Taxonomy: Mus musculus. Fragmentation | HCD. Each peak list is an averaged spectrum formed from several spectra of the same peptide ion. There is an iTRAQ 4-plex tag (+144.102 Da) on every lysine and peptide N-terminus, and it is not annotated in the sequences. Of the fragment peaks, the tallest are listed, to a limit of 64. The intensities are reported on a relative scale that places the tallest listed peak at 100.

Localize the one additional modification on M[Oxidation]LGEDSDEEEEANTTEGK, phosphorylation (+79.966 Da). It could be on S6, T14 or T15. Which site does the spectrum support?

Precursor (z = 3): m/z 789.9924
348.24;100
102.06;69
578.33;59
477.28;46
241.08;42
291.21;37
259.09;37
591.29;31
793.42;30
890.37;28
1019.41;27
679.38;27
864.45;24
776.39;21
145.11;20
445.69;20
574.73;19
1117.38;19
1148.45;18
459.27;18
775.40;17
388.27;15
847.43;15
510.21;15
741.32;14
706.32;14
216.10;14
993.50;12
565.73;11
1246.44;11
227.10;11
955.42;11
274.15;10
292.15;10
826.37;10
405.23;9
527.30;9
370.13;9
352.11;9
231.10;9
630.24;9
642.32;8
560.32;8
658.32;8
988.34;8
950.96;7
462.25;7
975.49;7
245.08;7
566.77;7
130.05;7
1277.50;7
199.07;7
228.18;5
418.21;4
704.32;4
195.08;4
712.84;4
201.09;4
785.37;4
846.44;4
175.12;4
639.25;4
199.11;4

Compatible with y5 at 679.38, y6 at 793.42 and y7 at 864.45: S6. Not compatible: T14. y4 at 578.33, y5 at 679.38 and y6 at 793.42: consistent with S6, not with T15. S6 is the modified position, so the peptide reads M[Oxidation]LGEDS[Phospho]DEEEEANTTEGK.

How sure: confident
Assignments:
- 102.06: immonium E
- 145.11: whole tag
- 201.09: int. EA
- 216.10: int. NT
- 231.10: int. TE
- 241.08: int. EE-H2O
- 245.08: int. ED
- 259.09: int. EE
- 291.21: y1
- 292.15: b1
- 348.24: y2
- 405.23: b2
- 459.27: y3-H2O
- 462.25: b3
- 477.28: y3
- 527.30: b4-CH4SO
- 560.32: y4-H2O
- 578.33: y4
- 591.29: b4
- 642.32: b5-CH4SO
- 679.38: y5
- 706.32: b5
- 775.40: y6-H2O
- 776.39: y6-NH3
- 793.42: y6
- 846.44: y7-H2O
- 847.43: y7-NH3
- 864.45: y7
- 890.37: b7-H3PO4
- 975.49: y8-H2O
- 988.34: b7
- 993.50: y8
- 1019.41: b8-H3PO4
- 1117.38: b8
- 1148.45: b9-H3PO4
- 1246.44: b9
- 1277.50: b10-H3PO4